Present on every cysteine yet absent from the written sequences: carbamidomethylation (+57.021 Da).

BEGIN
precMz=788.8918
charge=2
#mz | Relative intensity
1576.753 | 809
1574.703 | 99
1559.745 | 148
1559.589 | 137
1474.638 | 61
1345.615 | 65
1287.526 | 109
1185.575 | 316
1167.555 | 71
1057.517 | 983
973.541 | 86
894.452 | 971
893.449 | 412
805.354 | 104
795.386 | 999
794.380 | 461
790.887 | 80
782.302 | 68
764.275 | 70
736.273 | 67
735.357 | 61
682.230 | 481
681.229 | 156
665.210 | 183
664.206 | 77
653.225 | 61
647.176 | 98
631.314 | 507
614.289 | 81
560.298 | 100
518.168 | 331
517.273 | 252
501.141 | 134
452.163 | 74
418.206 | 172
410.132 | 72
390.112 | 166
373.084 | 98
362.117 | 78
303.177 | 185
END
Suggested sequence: LDNSSSGASVVAIDNK (60%)
Precursor neutral mass: 1575.769 Da
Ions assigned:
560.298  y5
973.541  y10

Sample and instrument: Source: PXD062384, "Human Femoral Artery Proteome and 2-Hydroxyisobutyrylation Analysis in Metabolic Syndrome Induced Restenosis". This sample is of Homo sapiens origin. The proteins had been digested by trypsin. The experiment used timsTOF Pro as its mass spectrometer. Multiply charged fragments may be listed at their singly charged m/z, since the data were charge-deconvoluted.